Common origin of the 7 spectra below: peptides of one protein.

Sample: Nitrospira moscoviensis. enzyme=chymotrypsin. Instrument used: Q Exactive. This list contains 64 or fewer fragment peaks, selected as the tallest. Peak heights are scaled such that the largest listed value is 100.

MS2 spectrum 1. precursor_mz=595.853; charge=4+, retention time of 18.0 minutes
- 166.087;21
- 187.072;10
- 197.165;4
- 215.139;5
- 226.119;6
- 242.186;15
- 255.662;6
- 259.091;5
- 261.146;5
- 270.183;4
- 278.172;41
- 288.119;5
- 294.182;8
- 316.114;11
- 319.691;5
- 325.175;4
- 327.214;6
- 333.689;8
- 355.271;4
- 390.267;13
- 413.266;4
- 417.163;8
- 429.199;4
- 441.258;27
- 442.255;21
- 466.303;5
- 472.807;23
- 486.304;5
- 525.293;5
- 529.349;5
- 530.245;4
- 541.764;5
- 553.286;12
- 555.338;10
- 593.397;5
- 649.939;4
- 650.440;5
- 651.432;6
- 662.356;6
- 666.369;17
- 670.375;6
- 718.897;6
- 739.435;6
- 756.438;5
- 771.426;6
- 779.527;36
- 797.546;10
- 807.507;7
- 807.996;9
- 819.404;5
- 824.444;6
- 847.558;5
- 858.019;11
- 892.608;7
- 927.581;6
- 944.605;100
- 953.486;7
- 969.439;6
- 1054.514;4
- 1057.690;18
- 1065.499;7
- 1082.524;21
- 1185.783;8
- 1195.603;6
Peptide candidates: {"IGRNPQTGEEIKIPAKRVVKF": 0.99}
Peaks accounted for:
- 166.087;21 "y1"
- 187.072;10 "int. GE"
- 197.165;4 "unassigned"
- 215.139;5 "unassigned"
- 226.119;6 "int. PQ"
- 242.186;15 "int. IK"
- 255.662;6 "unassigned"
- 259.091;5 "int. EE"
- 261.146;5 "b5-NH3²⁺"
- 270.183;4 "unassigned"
- 278.172;41 "unassigned"
- 288.119;5 "int. TGE"
- 294.182;8 "y2"
- 316.114;11 "int. GEE"
- 319.691;5 "unassigned"
- 325.175;4 "b6-NH3²⁺"
- 327.214;6 "b3"
- 333.689;8 "b6²⁺"
- 355.271;4 "int. IKI"
- 390.267;13 "unassigned"
- 413.266;4 "a4"
- 417.163;8 "int. TGEE"
- 429.199;4 "int. GEEI"
- 441.258;27 "b4"
- 442.255;21 "unassigned"
- 466.303;5 "unassigned"
- 472.807;23 "y8²⁺"
- 486.304;5 "unassigned"
- 525.293;5 "unassigned"
- 529.349;5 "y9²⁺"
- 530.245;4 "unassigned"
- 541.764;5 "b10²⁺"
- 553.286;12 "unassigned"
- 555.338;10 "unassigned"
- 593.397;5 "y10²⁺"
- 649.939;4 "y11²⁺"
- 650.440;5 "y11²⁺ 13C"
- 651.432;6 "int. PAKRVV"
- 662.356;6 "b12²⁺"
- 666.369;17 "b6"
- 670.375;6 "unassigned"
- 718.897;6 "b13²⁺"
- 739.435;6 "unassigned"
- 756.438;5 "y20³⁺"
- 771.426;6 "unassigned"
- 779.527;36 "unassigned"
- 797.546;10 "unassigned"
- 807.507;7 "unassigned"
- 807.996;9 "unassigned"
- 819.404;5 "unassigned"
- 824.444;6 "b8"
- 847.558;5 "y7"
- 858.019;11 "y15²⁺"
- 892.608;7 "unassigned"
- 927.581;6 "y8-NH3"
- 944.605;100 "y8"
- 953.486;7 "b9"
- 969.439;6 "unassigned"
- 1054.514;4 "unassigned"
- 1057.690;18 "y9"
- 1065.499;7 "b10-NH3"
- 1082.524;21 "b10"
- 1185.783;8 "y10"
- 1195.603;6 "b11"

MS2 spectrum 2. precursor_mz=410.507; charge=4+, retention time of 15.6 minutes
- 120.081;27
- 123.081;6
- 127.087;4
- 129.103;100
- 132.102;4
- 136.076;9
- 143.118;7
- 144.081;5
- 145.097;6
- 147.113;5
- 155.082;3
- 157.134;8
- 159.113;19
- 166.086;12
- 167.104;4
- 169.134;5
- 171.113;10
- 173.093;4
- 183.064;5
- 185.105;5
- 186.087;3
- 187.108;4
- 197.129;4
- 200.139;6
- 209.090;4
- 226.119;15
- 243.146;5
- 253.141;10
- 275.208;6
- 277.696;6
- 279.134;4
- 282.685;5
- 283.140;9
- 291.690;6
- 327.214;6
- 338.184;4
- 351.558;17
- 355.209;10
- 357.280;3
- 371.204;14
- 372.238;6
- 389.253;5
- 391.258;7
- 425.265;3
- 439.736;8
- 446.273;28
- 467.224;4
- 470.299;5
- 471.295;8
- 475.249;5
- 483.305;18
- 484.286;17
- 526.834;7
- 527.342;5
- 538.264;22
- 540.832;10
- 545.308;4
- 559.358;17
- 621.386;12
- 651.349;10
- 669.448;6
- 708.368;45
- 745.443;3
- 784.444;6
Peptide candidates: {"[Formyl]-RVAKVAKDAILGNKK": 0.85, "something unlisted": 0.15}
Peaks accounted for:
- 120.081;27 "unassigned"
- 123.081;6 "unassigned"
- 127.087;4 "unassigned"
- 129.103;100 "y1-H2O"
- 132.102;4 "unassigned"
- 136.076;9 "unassigned"
- 143.118;7 "unassigned"
- 144.081;5 "unassigned"
- 145.097;6 "unassigned"
- 147.113;5 "y1"
- 155.082;3 "unassigned"
- 157.134;8 "unassigned"
- 159.113;19 "unassigned"
- 166.086;12 "unassigned"
- 167.104;4 "unassigned"
- 169.134;5 "unassigned"
- 171.113;10 "unassigned"
- 173.093;4 "unassigned"
- 183.064;5 "unassigned"
- 185.105;5 "b1"
- 186.087;3 "unassigned"
- 187.108;4 "unassigned"
- 197.129;4 "unassigned"
- 200.139;6 "unassigned"
- 209.090;4 "unassigned"
- 226.119;15 "unassigned"
- 243.146;5 "unassigned"
- 253.141;10 "unassigned"
- 275.208;6 "y2"
- 277.696;6 "unassigned"
- 279.134;4 "unassigned"
- 282.685;5 "b5-H2O²⁺"
- 283.140;9 "unassigned"
- 291.690;6 "b5²⁺"
- 327.214;6 "b6²⁺"
- 338.184;4 "b3-NH3"
- 351.558;17 "unassigned"
- 355.209;10 "b3"
- 357.280;3 "unassigned"
- 371.204;14 "unassigned"
- 372.238;6 "unassigned"
- 389.253;5 "y3"
- 391.258;7 "b7²⁺"
- 425.265;3 "unassigned"
- 439.736;8 "unassigned"
- 446.273;28 "y4"
- 467.224;4 "unassigned"
- 470.299;5 "unassigned"
- 471.295;8 "unassigned"
- 475.249;5 "unassigned"
- 483.305;18 "b4"
- 484.286;17 "b9²⁺"
- 526.834;7 "unassigned"
- 527.342;5 "unassigned"
- 538.264;22 "unassigned"
- 540.832;10 "b10²⁺"
- 545.308;4 "unassigned"
- 559.358;17 "y5"
- 621.386;12 "unassigned"
- 651.349;10 "unassigned"
- 669.448;6 "unassigned"
- 708.368;45 "unassigned"
- 745.443;3 "unassigned"
- 784.444;6 "unassigned"

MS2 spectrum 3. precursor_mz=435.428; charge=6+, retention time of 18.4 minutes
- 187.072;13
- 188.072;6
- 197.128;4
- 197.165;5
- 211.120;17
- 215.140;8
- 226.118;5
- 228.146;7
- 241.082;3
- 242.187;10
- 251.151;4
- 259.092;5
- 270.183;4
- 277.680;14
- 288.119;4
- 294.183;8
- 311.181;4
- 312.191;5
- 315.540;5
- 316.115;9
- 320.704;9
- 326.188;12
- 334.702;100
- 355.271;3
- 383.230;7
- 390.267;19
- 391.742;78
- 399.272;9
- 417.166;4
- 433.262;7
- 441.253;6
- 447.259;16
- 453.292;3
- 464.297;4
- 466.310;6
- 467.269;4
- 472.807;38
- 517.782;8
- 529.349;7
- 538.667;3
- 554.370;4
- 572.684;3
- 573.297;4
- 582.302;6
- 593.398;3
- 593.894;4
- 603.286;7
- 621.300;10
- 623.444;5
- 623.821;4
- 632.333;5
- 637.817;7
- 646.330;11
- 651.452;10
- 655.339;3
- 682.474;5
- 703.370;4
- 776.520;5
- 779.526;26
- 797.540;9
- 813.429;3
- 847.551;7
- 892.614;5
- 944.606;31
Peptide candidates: {"ARIGRNPQTGEEIKIPAKRVVKF": 0.99}
Peaks accounted for:
- 187.072;13 "int. GE"
- 188.072;6 "unassigned"
- 197.128;4 "y3²⁺"
- 197.165;5 "unassigned"
- 211.120;17 "b2-NH3"
- 215.140;8 "unassigned"
- 226.118;5 "int. PQ"
- 228.146;7 "b2"
- 241.082;3 "int. EE-H2O"
- 242.187;10 "int. IK"
- 251.151;4 "unassigned"
- 259.092;5 "int. EE"
- 270.183;4 "unassigned"
- 277.680;14 "b5²⁺"
- 288.119;4 "int. TGE"
- 294.183;8 "y2"
- 311.181;4 "unassigned"
- 312.191;5 "unassigned"
- 315.540;5 "y8³⁺"
- 316.115;9 "int. GEE"
- 320.704;9 "unassigned"
- 326.188;12 "b6-NH3²⁺"
- 334.702;100 "b6²⁺"
- 355.271;3 "int. IKI"
- 383.230;7 "b7²⁺"
- 390.267;19 "unassigned"
- 391.742;78 "unassigned"
- 399.272;9 "unassigned"
- 417.166;4 "int. TGEE"
- 433.262;7 "unassigned"
- 441.253;6 "unassigned"
- 447.259;16 "b8²⁺"
- 453.292;3 "int. PAKR"
- 464.297;4 "y8-NH3²⁺"
- 466.310;6 "unassigned"
- 467.269;4 "unassigned"
- 472.807;38 "y8²⁺"
- 517.782;8 "b10-NH3²⁺"
- 529.349;7 "y9²⁺"
- 538.667;3 "y14³⁺"
- 554.370;4 "unassigned"
- 572.684;3 "unassigned"
- 573.297;4 "unassigned"
- 582.302;6 "b11-NH3²⁺"
- 593.398;3 "y10²⁺"
- 593.894;4 "unassigned"
- 603.286;7 "unassigned"
- 621.300;10 "unassigned"
- 623.444;5 "unassigned"
- 623.821;4 "unassigned"
- 632.333;5 "unassigned"
- 637.817;7 "unassigned"
- 646.330;11 "b12-H2O²⁺"
- 651.452;10 "unassigned"
- 655.339;3 "b12²⁺"
- 682.474;5 "unassigned"
- 703.370;4 "b13-NH3²⁺"
- 776.520;5 "y6"
- 779.526;26 "unassigned"
- 797.540;9 "unassigned"
- 813.429;3 "unassigned"
- 847.551;7 "y7"
- 892.614;5 "unassigned"
- 944.606;31 "y8"

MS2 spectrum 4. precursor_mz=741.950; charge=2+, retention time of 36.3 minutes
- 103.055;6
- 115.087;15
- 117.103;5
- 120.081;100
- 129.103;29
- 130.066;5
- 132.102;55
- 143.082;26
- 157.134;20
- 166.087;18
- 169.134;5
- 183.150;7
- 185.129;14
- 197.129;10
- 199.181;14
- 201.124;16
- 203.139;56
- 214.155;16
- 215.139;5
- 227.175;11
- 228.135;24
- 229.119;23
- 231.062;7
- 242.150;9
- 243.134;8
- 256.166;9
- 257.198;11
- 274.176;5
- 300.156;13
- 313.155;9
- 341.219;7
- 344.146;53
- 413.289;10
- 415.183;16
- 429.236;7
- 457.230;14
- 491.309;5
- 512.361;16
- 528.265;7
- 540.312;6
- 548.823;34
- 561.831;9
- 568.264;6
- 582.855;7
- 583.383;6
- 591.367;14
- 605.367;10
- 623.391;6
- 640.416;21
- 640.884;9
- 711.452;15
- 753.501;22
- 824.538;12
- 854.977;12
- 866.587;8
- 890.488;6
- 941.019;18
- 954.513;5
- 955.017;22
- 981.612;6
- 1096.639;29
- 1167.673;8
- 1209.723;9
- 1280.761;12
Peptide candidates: {"KKGVVQILDDLAAL": 0.99}
Peaks accounted for:
- 103.055;6 "unassigned"
- 115.087;15 "unassigned"
- 117.103;5 "unassigned"
- 120.081;100 "unassigned"
- 129.103;29 "unassigned"
- 130.066;5 "unassigned"
- 132.102;55 "y1"
- 143.082;26 "unassigned"
- 157.134;20 "unassigned"
- 166.087;18 "unassigned"
- 169.134;5 "unassigned"
- 183.150;7 "unassigned"
- 185.129;14 "y2-H2O"
- 197.129;10 "unassigned"
- 199.181;14 "unassigned"
- 201.124;16 "unassigned"
- 203.139;56 "y2"
- 214.155;16 "unassigned"
- 215.139;5 "unassigned"
- 227.175;11 "unassigned"
- 228.135;24 "unassigned"
- 229.119;23 "unassigned"
- 231.062;7 "unassigned"
- 242.150;9 "unassigned"
- 243.134;8 "unassigned"
- 256.166;9 "y3-H2O"
- 257.198;11 "b2"
- 274.176;5 "y3"
- 300.156;13 "int. DLA"
- 313.155;9 "unassigned"
- 341.219;7 "int. VQI"
- 344.146;53 "int. LDD"
- 413.289;10 "b4"
- 415.183;16 "int. DDLA"
- 429.236;7 "unassigned"
- 457.230;14 "int. ILDD"
- 491.309;5 "b9²⁺"
- 512.361;16 "b5"
- 528.265;7 "unassigned"
- 540.312;6 "b10-NH3²⁺"
- 548.823;34 "b10²⁺"
- 561.831;9 "unassigned"
- 568.264;6 "unassigned"
- 582.855;7 "unassigned"
- 583.383;6 "unassigned"
- 591.367;14 "unassigned"
- 605.367;10 "b11²⁺"
- 623.391;6 "b6-NH3"
- 640.416;21 "b6"
- 640.884;9 "b12²⁺"
- 711.452;15 "unassigned"
- 753.501;22 "b7"
- 824.538;12 "unassigned"
- 854.977;12 "unassigned"
- 866.587;8 "b8"
- 890.488;6 "unassigned"
- 941.019;18 "unassigned"
- 954.513;5 "y9-NH3"
- 955.017;22 "unassigned"
- 981.612;6 "b9"
- 1096.639;29 "b10"
- 1167.673;8 "unassigned"
- 1209.723;9 "b11"
- 1280.761;12 "b12"

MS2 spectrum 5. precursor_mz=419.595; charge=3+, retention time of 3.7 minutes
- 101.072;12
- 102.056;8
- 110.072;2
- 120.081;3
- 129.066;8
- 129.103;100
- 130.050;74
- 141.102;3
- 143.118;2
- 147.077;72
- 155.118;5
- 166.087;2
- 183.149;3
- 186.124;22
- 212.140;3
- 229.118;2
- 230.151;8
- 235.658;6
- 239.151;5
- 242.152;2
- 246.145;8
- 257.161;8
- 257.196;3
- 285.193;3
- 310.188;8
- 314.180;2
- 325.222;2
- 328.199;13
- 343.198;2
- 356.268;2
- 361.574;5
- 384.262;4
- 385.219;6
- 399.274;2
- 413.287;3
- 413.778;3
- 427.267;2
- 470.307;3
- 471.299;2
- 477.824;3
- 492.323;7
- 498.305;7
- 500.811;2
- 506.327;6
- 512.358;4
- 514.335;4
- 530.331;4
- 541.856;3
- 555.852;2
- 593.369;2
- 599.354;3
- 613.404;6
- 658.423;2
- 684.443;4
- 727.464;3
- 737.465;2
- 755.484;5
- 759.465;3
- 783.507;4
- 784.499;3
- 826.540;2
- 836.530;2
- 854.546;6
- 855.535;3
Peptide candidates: {"AGKAGITKKGVVQ": 0.99}
Peaks accounted for:
- 101.072;12 "a2"
- 102.056;8 "unassigned"
- 110.072;2 "unassigned"
- 120.081;3 "unassigned"
- 129.066;8 "b2"
- 129.103;100 "unassigned"
- 130.050;74 "y1-NH3"
- 141.102;3 "unassigned"
- 143.118;2 "unassigned"
- 147.077;72 "y1"
- 155.118;5 "unassigned"
- 166.087;2 "unassigned"
- 183.149;3 "unassigned"
- 186.124;22 "int. GK"
- 212.140;3 "int. TK-H2O"
- 229.118;2 "y2-NH3"
- 230.151;8 "int. TK"
- 235.658;6 "unassigned"
- 239.151;5 "b3-H2O"
- 242.152;2 "int. AGI"
- 246.145;8 "y2"
- 257.161;8 "b3"
- 257.196;3 "int. KK"
- 285.193;3 "int. KGV"
- 310.188;8 "b4-H2O"
- 314.180;2 "int. GKAG"
- 325.222;2 "unassigned"
- 328.199;13 "b4"
- 343.198;2 "int. AGIT"
- 356.268;2 "unassigned"
- 361.574;5 "unassigned"
- 384.262;4 "int. KGVV"
- 385.219;6 "b5"
- 399.274;2 "unassigned"
- 413.287;3 "int. KKGV"
- 413.778;3 "unassigned"
- 427.267;2 "unassigned"
- 470.307;3 "a6"
- 471.299;2 "unassigned"
- 477.824;3 "unassigned"
- 492.323;7 "unassigned"
- 498.305;7 "b6"
- 500.811;2 "y10²⁺"
- 506.327;6 "b11²⁺"
- 512.358;4 "unassigned"
- 514.335;4 "unassigned"
- 530.331;4 "y5"
- 541.856;3 "unassigned"
- 555.852;2 "b12²⁺"
- 593.369;2 "y12²⁺"
- 599.354;3 "b7"
- 613.404;6 "unassigned"
- 658.423;2 "y6"
- 684.443;4 "unassigned"
- 727.464;3 "unassigned"
- 737.465;2 "unassigned"
- 755.484;5 "unassigned"
- 759.465;3 "y7"
- 783.507;4 "unassigned"
- 784.499;3 "unassigned"
- 826.540;2 "unassigned"
- 836.530;2 "unassigned"
- 854.546;6 "y8-H2O"
- 855.535;3 "b9"

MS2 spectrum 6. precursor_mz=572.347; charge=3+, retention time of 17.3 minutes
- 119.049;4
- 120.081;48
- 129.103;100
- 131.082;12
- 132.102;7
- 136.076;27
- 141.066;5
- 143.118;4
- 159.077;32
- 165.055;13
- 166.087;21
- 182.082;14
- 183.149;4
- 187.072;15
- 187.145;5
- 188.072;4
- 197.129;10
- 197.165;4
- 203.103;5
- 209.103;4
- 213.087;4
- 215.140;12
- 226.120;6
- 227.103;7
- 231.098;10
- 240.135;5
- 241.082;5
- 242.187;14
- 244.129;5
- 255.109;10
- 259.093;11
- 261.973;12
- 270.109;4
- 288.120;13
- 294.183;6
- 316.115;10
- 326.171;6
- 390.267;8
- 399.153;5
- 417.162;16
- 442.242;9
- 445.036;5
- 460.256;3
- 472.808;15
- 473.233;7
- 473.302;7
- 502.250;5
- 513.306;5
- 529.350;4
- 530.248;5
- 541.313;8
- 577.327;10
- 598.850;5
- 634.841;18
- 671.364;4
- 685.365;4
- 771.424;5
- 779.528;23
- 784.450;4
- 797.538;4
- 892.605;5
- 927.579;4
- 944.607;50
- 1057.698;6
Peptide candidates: {"TGEEIKIPAKRVVKF": 0.99}
Peaks accounted for:
- 119.049;4 "unassigned"
- 120.081;48 "Imm-F"
- 129.103;100 "unassigned"
- 131.082;12 "a2"
- 132.102;7 "unassigned"
- 136.076;27 "unassigned"
- 141.066;5 "b2-H2O"
- 143.118;4 "unassigned"
- 159.077;32 "b2"
- 165.055;13 "unassigned"
- 166.087;21 "y1"
- 182.082;14 "unassigned"
- 183.149;4 "unassigned"
- 187.072;15 "unassigned"
- 187.145;5 "unassigned"
- 188.072;4 "unassigned"
- 197.129;10 "y3²⁺"
- 197.165;4 "unassigned"
- 203.103;5 "unassigned"
- 209.103;4 "unassigned"
- 213.087;4 "unassigned"
- 215.140;12 "unassigned"
- 226.120;6 "unassigned"
- 227.103;7 "unassigned"
- 231.098;10 "unassigned"
- 240.135;5 "unassigned"
- 241.082;5 "unassigned"
- 242.187;14 "unassigned"
- 244.129;5 "unassigned"
- 255.109;10 "unassigned"
- 259.093;11 "unassigned"
- 261.973;12 "unassigned"
- 270.109;4 "b3-H2O"
- 288.120;13 "b3"
- 294.183;6 "y2"
- 316.115;10 "int. GEE"
- 326.171;6 "unassigned"
- 390.267;8 "unassigned"
- 399.153;5 "b4-H2O"
- 417.162;16 "b4"
- 442.242;9 "unassigned"
- 445.036;5 "unassigned"
- 460.256;3 "unassigned"
- 472.808;15 "y8²⁺"
- 473.233;7 "unassigned"
- 473.302;7 "unassigned"
- 502.250;5 "a5"
- 513.306;5 "unassigned"
- 529.350;4 "y9²⁺"
- 530.248;5 "b5"
- 541.313;8 "unassigned"
- 577.327;10 "unassigned"
- 598.850;5 "unassigned"
- 634.841;18 "unassigned"
- 671.364;4 "unassigned"
- 685.365;4 "unassigned"
- 771.424;5 "b7"
- 779.528;23 "unassigned"
- 784.450;4 "unassigned"
- 797.538;4 "unassigned"
- 892.605;5 "unassigned"
- 927.579;4 "y8-NH3"
- 944.607;50 "y8"
- 1057.698;6 "y9"

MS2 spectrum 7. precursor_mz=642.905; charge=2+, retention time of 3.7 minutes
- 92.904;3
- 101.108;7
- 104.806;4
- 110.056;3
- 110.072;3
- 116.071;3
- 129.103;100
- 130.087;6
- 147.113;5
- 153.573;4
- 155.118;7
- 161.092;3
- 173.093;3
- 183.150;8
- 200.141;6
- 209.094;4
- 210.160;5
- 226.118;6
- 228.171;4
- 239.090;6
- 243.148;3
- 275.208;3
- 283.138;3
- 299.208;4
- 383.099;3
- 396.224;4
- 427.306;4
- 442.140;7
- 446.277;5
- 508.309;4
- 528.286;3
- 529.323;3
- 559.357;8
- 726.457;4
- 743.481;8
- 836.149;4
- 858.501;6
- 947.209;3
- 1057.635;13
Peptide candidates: {"KVAKDAILGNKK": 0.99}
Peaks accounted for:
- 92.904;3 "unassigned"
- 101.108;7 "a1"
- 104.806;4 "unassigned"
- 110.056;3 "unassigned"
- 110.072;3 "unassigned"
- 116.071;3 "unassigned"
- 129.103;100 "y1-H2O"
- 130.087;6 "y1-NH3"
- 147.113;5 "y1"
- 153.573;4 "unassigned"
- 155.118;7 "unassigned"
- 161.092;3 "unassigned"
- 173.093;3 "unassigned"
- 183.150;8 "unassigned"
- 200.141;6 "unassigned"
- 209.094;4 "unassigned"
- 210.160;5 "b2-H2O"
- 226.118;6 "unassigned"
- 228.171;4 "b2"
- 239.090;6 "unassigned"
- 243.148;3 "unassigned"
- 275.208;3 "y2"
- 283.138;3 "unassigned"
- 299.208;4 "b3"
- 383.099;3 "unassigned"
- 396.224;4 "unassigned"
- 427.306;4 "b4"
- 442.140;7 "unassigned"
- 446.277;5 "y4"
- 508.309;4 "unassigned"
- 528.286;3 "unassigned"
- 529.323;3 "y10²⁺"
- 559.357;8 "y5"
- 726.457;4 "b7"
- 743.481;8 "y7"
- 836.149;4 "unassigned"
- 858.501;6 "y8"
- 947.209;3 "unassigned"
- 1057.635;13 "y10"

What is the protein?
Viral histone-like protein (hupB, A0A0K2GIF8).

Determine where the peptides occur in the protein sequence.
AGKAGITKKGVVQ (15-27), KKGVVQILDDLAAL (22-35), ARIGRNPQTGEEIKIPAKRVVKF (59-81), IGRNPQTGEEIKIPAKRVVKF (61-81), TGEEIKIPAKRVVKF (67-81), RVAKVAKDAILGNKK (82-96), KVAKDAILGNKK (85-96).

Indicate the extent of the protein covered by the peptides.
Residues covered: 59; residues in the protein: 96; coverage: 61%.